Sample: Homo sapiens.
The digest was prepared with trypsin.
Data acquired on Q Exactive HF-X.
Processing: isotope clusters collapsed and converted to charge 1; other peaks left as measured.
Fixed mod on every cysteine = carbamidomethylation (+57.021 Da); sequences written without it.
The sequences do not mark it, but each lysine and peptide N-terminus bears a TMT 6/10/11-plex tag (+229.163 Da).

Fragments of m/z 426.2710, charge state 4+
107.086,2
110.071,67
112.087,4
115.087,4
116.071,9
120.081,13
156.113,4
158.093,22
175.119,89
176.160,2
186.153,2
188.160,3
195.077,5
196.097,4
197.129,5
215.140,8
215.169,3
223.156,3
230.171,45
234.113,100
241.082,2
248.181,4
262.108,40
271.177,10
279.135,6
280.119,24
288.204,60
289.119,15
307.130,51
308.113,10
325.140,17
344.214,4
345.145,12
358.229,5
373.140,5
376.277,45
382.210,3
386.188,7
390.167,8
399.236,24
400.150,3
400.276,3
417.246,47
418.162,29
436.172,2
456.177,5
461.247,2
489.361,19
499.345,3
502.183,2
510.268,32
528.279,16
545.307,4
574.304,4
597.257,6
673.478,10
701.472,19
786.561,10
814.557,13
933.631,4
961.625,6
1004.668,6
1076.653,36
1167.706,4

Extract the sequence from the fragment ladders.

The precursor ion (m/z 426.2710, charge 4+) has a neutral mass of 1701.055 Da.

b ladder, starting at 1.007 for a proton, read from the N-terminus:
b1 344.214: +343.207 = N with the terminal +229.16
b2 701.472: +357.258 = K(+229.16)
b3 814.557: +113.085 = L/I
b4 961.625: +147.068 = F
b5 1076.653: +115.028 = D
(MH+ - H2O) less the final b ion: 607.40 = a gap, left open

So far the sequence reads NKLFD[607.40 Da], with masses in place of the unread parts. Any L could be I.

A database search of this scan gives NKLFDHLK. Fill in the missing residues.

HLK[+229.1629] accounts for the 607.40 gap (calc. 607.401).
The peptide's calculated mass is 1701.055 Da.

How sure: secure
Labelled peaks: Imm-H at 110.071, y1 at 376.277, tag ion at 230.171, b5 at 1076.653, y2 at 489.361, b2 at 701.472, b3 at 814.557, Imm-F at 120.081, a3 at 786.561, a2 at 673.478, b4 at 961.625, b1 at 344.214, a4 at 933.631